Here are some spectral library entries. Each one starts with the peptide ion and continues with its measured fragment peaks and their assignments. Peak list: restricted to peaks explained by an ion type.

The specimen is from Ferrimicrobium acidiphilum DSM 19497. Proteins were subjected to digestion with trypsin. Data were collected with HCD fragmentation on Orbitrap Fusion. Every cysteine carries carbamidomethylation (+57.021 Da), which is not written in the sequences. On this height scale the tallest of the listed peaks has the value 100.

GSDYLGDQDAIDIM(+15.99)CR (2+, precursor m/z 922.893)
<peaks>
175.118  2 y(1)
242.076  9 b(3)-H2O
249.158  6 YL-CO internal
251.101  4 DY-CO internal
260.087  17 b(3)
277.154  3 YL internal
279.098  4 DY internal
286.138  2 LGD internal
335.149  8 y(2)
395.155  24 a(4)
418.188  4 y(3)-CH4SO
423.150  17 b(4)
449.204  3 DYLG internal
482.185  20 y(3)
508.240  17 a(5)
518.224  4 b(5)-H2O
531.272  7 y(4)-CH4SO
536.235  13 b(5)
565.257  3 a(6)
593.252  3 b(6)
595.269  17 y(4)
646.298  14 y(5)-CH4SO
690.275  4 b(7)-H2O
692.283  3 y(5)-H2O
708.279  3 b(7)
710.296  49 y(5)
711.821  5 y(12)^2+
759.383  6 y(6)-CH4SO
823.382  21 y(6)
830.419  13 y(7)-CH4SO
894.417  30 y(7)
913.887  3 precursor-H2O^2+
945.448  14 y(8)-CH4SO
1009.445  30 y(8)
1022.404  4 b(10)
1073.507  11 y(9)-CH4SO
1120.483  10 y(9)-NH3
1135.486  2 b(11)
1137.503  23 y(9)
1188.529  11 y(10)-CH4SO
1245.553  58 y(11)-CH4SO
1252.532  22 y(10)
1291.539  6 y(11)-H2O
1292.532  6 y(11)-NH3
1309.552  100 y(11)
1358.639  11 y(12)-CH4SO
1422.635  24 y(12)
</peaks>
Probability: 99%

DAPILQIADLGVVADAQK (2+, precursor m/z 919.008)
<peaks>
284.125  40 b(3)
369.215  19 a(4)
397.209  37 b(4)
452.288  29 PILQ internal
510.292  20 b(5)
532.271  19 y(5)
631.344  22 y(6)
638.351  27 b(6)
751.437  22 b(7)
787.433  45 y(8)
825.979  78 y(16)^2+
900.521  20 y(9)
1015.534  40 y(10)
1086.578  100 y(11)
1199.663  73 y(12)
1327.730  53 y(13)
1440.815  35 y(14)
</peaks>
Probability: 99%

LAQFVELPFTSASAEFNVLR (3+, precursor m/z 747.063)
<peaks>
159.077  4 SA internal
175.119  7 y(1)
185.129  6 b(2)
217.134  6 PF-CO internal
245.129  5 PF internal
288.204  9 y(2)
313.188  18 b(3)
328.167  9 PFT-H2O internal
346.178  10 PFT internal
347.172  5 AQF internal
376.189  7 FVE internal
387.273  3 y(3)
460.257  11 b(4)
489.274  5 FVEL internal
501.316  14 y(4)
504.245  5 QFVE internal
531.331  4 a(5)
559.327  16 b(5)
648.386  44 y(5)
671.347  4 y(12)^2+
688.370  25 b(6)
710.868  19 y(13)-H2O^2+
719.874  17 y(13)^2+
720.375  19 y(13)^2+ isotope
759.419  4 y(6)-H2O
773.461  4 a(7)
776.418  6 y(14)^2+
777.428  56 y(6)
784.429  5 b(7)-NH3
801.455  40 b(7)
848.466  51 y(7)
898.509  6 b(8)
917.487  6 y(8)-H2O
935.499  100 y(8)
1006.536  30 y(9)
1045.575  9 b(9)
1075.563  5 y(10)-H2O
1093.570  36 y(10)
1194.614  21 y(11)
1341.689  7 y(12)
1420.728  7 y(13)-H2O
1421.731  8 y(13)-H2O isotope
1438.734  14 y(13)
</peaks>
Probability: 99%